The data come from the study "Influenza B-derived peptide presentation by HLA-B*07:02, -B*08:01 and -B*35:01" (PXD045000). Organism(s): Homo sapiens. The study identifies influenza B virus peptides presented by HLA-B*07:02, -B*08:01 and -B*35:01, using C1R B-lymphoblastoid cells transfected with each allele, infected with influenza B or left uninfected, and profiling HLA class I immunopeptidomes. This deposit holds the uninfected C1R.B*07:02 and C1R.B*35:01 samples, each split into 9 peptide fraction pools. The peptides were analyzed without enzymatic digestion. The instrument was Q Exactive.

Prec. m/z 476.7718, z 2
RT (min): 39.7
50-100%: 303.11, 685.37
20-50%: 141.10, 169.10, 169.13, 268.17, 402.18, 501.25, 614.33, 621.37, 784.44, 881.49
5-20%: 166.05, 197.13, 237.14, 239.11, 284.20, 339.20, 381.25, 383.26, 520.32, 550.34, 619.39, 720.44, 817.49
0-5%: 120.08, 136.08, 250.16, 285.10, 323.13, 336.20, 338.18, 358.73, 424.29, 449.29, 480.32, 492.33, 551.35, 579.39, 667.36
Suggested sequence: APVALVVHM(ox) (0.99)
Calculated monoisotopic mass: 951.5212 Da
Precursor mass error: +8.3 ppm
Matched intensity: 93%
Organism: Homo sapiens
Observed mass: 951.529 Da
Residues whose order the peaks leave open: none
Ion assignments: a2 141.10; y1 166.05; b2 169.10; int PV-28 169.13; int PV 197.13; int VH 237.14; y2-64 239.11; b3-18 250.16; b3 268.17; int VAL 284.20; y2-18 285.10; y2 303.11; int VVH 336.20; y3-64 338.18; b4 339.20; int PVAL 381.25; int VALV 383.26; y3 402.18; int LVVH 449.29; int PVALV 480.32; y4 501.25; y5-64 550.34; b6 551.35; int PVALVV 579.39; y5 614.33; y6-64 621.37; y6 685.37; y7-64 720.44; y7 784.44; y8-64 817.49; y8 881.49